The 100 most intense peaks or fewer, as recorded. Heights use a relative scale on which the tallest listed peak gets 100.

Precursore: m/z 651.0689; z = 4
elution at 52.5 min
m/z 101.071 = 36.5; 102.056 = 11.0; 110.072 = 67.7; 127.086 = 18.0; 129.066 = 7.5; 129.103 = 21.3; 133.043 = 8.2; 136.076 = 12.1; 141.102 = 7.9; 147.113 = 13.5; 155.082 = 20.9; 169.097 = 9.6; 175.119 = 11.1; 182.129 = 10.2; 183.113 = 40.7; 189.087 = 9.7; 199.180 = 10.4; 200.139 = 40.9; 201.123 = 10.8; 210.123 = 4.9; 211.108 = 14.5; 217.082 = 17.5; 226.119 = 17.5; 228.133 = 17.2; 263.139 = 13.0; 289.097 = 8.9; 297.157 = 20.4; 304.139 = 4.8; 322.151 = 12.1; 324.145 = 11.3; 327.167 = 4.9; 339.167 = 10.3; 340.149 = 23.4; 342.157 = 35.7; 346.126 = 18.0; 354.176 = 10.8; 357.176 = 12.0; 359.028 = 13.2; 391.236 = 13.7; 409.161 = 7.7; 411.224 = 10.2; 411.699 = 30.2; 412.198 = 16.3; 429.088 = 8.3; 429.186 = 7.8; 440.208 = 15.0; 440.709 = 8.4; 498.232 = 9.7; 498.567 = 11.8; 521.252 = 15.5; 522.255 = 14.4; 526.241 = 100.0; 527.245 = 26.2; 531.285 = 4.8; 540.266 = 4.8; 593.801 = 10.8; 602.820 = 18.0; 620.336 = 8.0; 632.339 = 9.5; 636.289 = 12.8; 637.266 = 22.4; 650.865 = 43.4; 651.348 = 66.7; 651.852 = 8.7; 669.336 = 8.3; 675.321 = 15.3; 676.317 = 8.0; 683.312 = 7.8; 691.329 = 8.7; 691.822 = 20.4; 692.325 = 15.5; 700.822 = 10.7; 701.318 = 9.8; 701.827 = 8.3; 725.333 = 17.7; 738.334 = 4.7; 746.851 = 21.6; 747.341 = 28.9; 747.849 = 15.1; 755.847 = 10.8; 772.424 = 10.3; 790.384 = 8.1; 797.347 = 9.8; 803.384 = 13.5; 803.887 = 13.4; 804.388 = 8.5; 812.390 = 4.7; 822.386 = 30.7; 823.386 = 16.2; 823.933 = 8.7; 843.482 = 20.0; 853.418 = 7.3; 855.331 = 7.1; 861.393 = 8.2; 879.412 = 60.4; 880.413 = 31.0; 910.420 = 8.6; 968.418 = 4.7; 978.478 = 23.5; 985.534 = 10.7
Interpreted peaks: 342.157: y2 | 429.186: y3 | 526.241: y4 | 725.333: y6 | 822.386: y7 | 411.699: y7++ | 879.412: y8 | 440.208: y8++ | 978.478: y9 | 228.133: b2 | 357.176: b3 | 691.822: b12++ | 755.847: b13++ | 812.390: b14++ | 324.145: y2-H2O | 636.289: y5-H2O | 637.266: y5-NH3 | 861.393: y8-H2O | 210.123: b2-H2O | 211.108: b2-NH3 | 339.167: b3-H2O | 340.149: b3-NH3 | 540.266: b5-NH3 | 683.312: b12-NH3++ | 746.851: b13-H2O++ | 747.341: b13-NH3++ | 803.384: b14-H2O++ | 853.418: b15-NH3++ | 101.071: a1 | 200.139: a2 | 127.086: internal GP-CO | 141.102: internal PA-CO | 155.082: internal GP | 169.097: internal PA | 183.113: internal VT-H2O | 201.123: internal VT | 226.119: internal QP | 289.097: internal C(+57.02)Q | 297.157: internal PAQ | 304.139: internal PSH-H2O | 322.151: internal PSH | 354.176: internal GPAQ | 102.056: imm E | 110.072: imm H | 133.043: imm C(cam) | 412.198: y7++ M+1 | 440.709: y8++ M+1 | 527.245: y4 M+1 | 692.325: b12++ M+1 | 803.887: b14-H2O++ M+1 | 804.388: b14-H2O++ M+2 | 823.386: y7 M+1 | 880.413: y8 M+1
Call: QVEVTVHKGDEC(+57.02)QLVGPAQPSHW
ID confidence: firm, 99%
Elemental formula: C113H173N33O36S
Monoisotopic mass: 2600.2442 Da
Share of listed intensity explained: 64%
Backbone bonds with an ion: 11 of 22
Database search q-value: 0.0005
Organism: Homo sapiens
Cleavage: one end was not made by the enzyme
Order taken from the database: Q1-V2, V4-C12, A18-Q19, H22-W23

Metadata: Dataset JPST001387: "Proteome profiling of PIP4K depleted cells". The origin of the sample is Homo sapiens. Sample conditions: strain: U2OS; material: cells. Digestion: trypsin. Instrument | Q Exactive.